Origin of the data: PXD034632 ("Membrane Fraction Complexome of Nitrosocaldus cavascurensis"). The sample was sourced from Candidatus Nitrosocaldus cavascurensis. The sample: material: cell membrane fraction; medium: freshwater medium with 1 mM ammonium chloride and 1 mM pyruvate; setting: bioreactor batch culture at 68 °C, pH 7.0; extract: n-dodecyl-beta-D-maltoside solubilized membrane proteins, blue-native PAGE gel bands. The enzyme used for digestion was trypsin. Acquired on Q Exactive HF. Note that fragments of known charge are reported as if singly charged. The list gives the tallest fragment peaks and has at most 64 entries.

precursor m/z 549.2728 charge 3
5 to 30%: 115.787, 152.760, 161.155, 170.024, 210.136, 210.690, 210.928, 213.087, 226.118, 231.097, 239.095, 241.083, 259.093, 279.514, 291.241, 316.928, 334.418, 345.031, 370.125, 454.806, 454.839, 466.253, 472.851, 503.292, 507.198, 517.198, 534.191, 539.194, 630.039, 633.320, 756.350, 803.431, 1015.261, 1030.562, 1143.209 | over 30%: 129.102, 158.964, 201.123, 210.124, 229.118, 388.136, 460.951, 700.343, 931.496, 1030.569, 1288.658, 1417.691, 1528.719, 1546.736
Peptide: VEEEEVGAGKDKNNK
Match probability: 99%
PTMs: none
Formula: C67H112N20O28
Share of listed intensity explained: 61%
Cleavages seen: 7 of 14
From protein: DUF1616 domain-containing protein (NCAV_0611, A0A2K5AQA6)
Location: 10-24
Taxon: Candidatus Nitrosocaldus
Precursor neutral mass: 1644.797 Da
Order taken from the database: G7-A8, G9-D11, K12-K15
Peak identities:
- y1-18, 129.102
- a2, 201.123
- b2, 229.118
- EE-28 internal, 231.097
- EE-18 internal, 241.083
- EE internal, 259.093
- EEE-18 internal, 370.125
- EEE internal, 388.136
- y9^2+, 466.253
- y4, 503.292
- y13-18^2+, 700.343
- y7, 803.431
- y9, 931.496
- y10, 1030.562
- y12, 1288.658
- y13, 1417.691
- y14-18, 1528.719
- y14, 1546.736